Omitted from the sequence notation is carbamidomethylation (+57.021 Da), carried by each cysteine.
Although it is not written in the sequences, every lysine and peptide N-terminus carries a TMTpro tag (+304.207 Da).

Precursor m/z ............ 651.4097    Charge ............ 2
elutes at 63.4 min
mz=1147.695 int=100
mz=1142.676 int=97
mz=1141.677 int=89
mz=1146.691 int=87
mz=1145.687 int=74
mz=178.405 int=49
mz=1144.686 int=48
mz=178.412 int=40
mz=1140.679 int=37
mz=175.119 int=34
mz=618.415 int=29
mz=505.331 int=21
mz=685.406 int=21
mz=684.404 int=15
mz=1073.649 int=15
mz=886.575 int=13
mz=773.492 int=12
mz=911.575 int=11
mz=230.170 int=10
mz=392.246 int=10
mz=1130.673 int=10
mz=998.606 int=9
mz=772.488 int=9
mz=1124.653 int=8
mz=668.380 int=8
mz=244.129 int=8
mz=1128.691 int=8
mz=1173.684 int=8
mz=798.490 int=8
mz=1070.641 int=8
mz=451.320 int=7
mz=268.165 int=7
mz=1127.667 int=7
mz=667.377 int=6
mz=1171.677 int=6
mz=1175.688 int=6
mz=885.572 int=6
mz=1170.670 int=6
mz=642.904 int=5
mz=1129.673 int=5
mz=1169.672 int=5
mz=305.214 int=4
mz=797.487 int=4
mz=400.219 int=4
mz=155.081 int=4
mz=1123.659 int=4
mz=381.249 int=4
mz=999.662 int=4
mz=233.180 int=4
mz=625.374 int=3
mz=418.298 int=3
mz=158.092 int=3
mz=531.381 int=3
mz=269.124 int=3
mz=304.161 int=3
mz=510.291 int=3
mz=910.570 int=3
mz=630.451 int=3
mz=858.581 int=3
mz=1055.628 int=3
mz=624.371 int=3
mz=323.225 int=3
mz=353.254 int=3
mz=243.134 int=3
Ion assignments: {"175.119": "y1", "618.415": "b3", "505.331": "b2", "684.404": "y6", "392.246": "b1", "772.488": "b5", "667.377": "y6-NH3", "885.572": "b6", "305.214": "cleaved tag", "797.487": "y7", "400.219": "y3-NH3", "158.092": "y1-NH3", "304.161": "y2", "910.570": "y8"}
Assignment: SIIPGILER
Chance of being right: 0.90
Calculated monoisotopic mass: 1300.8039 Da | Intensity explained: 15% | Bonds covered: 7 of 8 | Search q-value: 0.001 | Organism: Homo sapiens | Measured neutral mass: 1300.805 Da | Residues whose order the peaks leave open: P4-G5

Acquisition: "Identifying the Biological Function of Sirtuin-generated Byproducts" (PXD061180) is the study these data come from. The sample derives from Homo sapiens. Sample conditions: strain: HCT116; material: cell lysate; extract: soluble fraction after 48-58 °C heat gradient; multiplexed treatments: water control, O-acetyl-ADP-ribose, ADP-ribose, nicotinamide, NAD, AMP (1 mM each). The protein sample was treated with trypsin for digestion. Note that the data were acquired on Orbitrap Fusion Lumos with HCD fragmentation.